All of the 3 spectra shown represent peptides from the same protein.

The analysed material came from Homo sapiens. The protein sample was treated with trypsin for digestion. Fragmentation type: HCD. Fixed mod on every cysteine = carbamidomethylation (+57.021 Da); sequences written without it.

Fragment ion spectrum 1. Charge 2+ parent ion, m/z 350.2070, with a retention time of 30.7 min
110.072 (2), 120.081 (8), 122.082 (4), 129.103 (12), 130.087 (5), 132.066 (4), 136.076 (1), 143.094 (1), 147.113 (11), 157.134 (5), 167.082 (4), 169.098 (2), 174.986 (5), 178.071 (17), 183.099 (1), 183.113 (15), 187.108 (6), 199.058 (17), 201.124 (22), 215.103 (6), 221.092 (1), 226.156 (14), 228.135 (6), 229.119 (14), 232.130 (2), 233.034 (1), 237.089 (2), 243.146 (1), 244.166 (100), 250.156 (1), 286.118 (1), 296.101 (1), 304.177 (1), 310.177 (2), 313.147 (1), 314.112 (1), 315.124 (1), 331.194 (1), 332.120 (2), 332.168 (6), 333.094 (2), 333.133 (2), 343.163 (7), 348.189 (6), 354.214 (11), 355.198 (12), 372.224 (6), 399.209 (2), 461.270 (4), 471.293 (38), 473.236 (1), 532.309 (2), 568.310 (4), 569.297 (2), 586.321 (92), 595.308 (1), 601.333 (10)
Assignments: 147.113 -> y1 +K, 244.166 -> y2 +P, 372.224 -> y3 +Q, 471.293 -> y4 +V, 586.321 -> y5 +D, 229.119 -> b2 +LD, 129.103 -> y1-H2O, 130.087 -> y1-NH3, 226.156 -> y2-H2O, 354.214 -> y3-H2O, 355.198 -> y3-NH3, 568.310 -> y5-H2O, 569.297 -> y5-NH3, 310.177 -> b3-H2O, 201.124 -> a2, 187.108 -> int(DV-CO), 215.103 -> int(DV), 228.135 -> int(VQ), 343.163 -> int(DVQ)
Ranking:
- LDVQPK (0.99)

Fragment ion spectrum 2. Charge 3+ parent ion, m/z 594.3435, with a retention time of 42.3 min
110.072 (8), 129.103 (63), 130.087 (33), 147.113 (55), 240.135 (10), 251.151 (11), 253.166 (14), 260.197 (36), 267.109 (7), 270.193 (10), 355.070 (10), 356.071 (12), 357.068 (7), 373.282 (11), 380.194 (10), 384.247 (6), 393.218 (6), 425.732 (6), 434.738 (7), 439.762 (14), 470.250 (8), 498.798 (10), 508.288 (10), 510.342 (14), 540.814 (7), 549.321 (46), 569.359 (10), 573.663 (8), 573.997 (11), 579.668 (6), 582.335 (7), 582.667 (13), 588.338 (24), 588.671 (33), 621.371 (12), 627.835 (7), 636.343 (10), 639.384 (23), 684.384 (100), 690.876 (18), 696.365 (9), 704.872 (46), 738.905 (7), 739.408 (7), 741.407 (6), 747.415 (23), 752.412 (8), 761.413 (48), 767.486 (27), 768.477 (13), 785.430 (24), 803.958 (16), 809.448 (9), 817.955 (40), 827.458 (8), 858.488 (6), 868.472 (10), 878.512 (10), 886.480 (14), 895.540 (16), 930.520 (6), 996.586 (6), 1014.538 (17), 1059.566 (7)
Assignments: 147.113 -> y1 +K, 260.197 -> y2 +L, 373.282 -> y3 +L, 510.342 -> y4 +H, 639.384 -> y5 +E, 767.486 -> y6 +K, 384.247 -> y6++, 895.540 -> y7 +Q, 996.586 -> y8 +T, 498.798 -> y8++, 549.321 -> y9++ +T, 270.193 -> b2 +LR, 569.359 -> b4 +IW, 684.384 -> b5 +D, 785.430 -> b6 +T, 393.218 -> b6++, 886.480 -> b7 +T, 1014.538 -> b8 +Q, 636.343 -> b10++ +KE, 704.872 -> b11++ +H, 761.413 -> b12++ +L, 817.955 -> b13++ +L, 129.103 -> y1-H2O, 130.087 -> y1-NH3, 621.371 -> y5-H2O, 878.512 -> y7-NH3, 439.762 -> y7-NH3++, 747.415 -> y12-H2O++, 253.166 -> b2-NH3, 868.472 -> b7-H2O, 434.738 -> b7-H2O++, 627.835 -> b10-NH3++, 696.365 -> b11-NH3++, 752.412 -> b12-H2O++, 809.448 -> b13-NH3++, 858.488 -> a7, 588.338 -> parent-H2O+++, 588.671 -> parent-NH3+++, 251.151 -> int(HL), 267.109 -> int(EH), 380.194 -> int(EHL), 508.288 -> int(KEHL), 110.072 -> imm H
Ranking:
- LRIWDTTQKEHLLK (0.99)

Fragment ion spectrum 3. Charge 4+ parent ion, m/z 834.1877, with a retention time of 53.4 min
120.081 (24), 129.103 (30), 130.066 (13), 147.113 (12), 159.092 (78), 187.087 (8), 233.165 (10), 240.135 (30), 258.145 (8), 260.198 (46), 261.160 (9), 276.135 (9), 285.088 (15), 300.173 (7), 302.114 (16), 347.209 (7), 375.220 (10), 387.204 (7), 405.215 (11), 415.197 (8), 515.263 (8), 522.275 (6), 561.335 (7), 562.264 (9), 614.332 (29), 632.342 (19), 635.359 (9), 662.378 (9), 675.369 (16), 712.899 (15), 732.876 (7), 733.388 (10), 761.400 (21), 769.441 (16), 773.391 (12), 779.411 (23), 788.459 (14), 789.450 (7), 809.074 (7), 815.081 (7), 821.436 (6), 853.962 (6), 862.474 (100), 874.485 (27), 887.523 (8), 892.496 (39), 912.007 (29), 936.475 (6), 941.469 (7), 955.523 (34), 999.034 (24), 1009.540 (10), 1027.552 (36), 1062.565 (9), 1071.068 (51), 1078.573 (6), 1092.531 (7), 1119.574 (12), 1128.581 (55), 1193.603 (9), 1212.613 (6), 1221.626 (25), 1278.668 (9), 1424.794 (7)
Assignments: 147.113 -> y1 +K, 260.198 -> y2 +I, 675.369 -> y6, 788.459 -> y7 +I, 887.523 -> y8 +V, 662.378 -> y12++, 1424.794 -> y13 +T, 712.899 -> y13++, 769.441 -> y14++ +I, 862.474 -> y16++ +GE, 912.007 -> y17++ +V, 955.523 -> y18++ +S, 999.034 -> y19++ +S, 1027.552 -> y20++ +G, 1071.068 -> y21++ +S, 1128.581 -> y22++ +D, 1221.626 -> y23++ +W, 258.145 -> b2 +EK, 405.215 -> b3 +F, 632.342 -> b6 +GAV, 779.411 -> b7 +F, 892.496 -> b8 +L, 1078.573 -> b9 +W, 1193.603 -> b10 +D, 129.103 -> y1-H2O, 853.962 -> y16-NH3++, 1119.574 -> y22-H2O++, 1212.613 -> y23-H2O++, 240.135 -> b2-H2O, 387.204 -> b3-H2O, 515.263 -> b5-H2O, 614.332 -> b6-H2O, 761.400 -> b7-H2O, 874.485 -> b8-H2O, 233.165 -> int(FL-CO), 261.160 -> int(FL), 276.135 -> int(FGA), 300.173 -> int(LW), 302.114 -> int(WD), 415.197 -> int(LWD), 562.264 -> int(FLWD), 120.081 -> imm F, 159.092 -> imm W
Ranking:
- EKFGAVFLWDSGSSVGEITGHNKVINSVDIK (0.99)

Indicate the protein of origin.
WD repeat-containing protein 1 (WDR1, O75083).

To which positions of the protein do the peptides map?
LRIWDTTQKEHLLK (82-95), EKFGAVFLWDSGSSVGEITGHNKVINSVDIK (125-155), LDVQPK (406-411).

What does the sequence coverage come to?
The protein has 606 residues and they cover 51 of them (8%).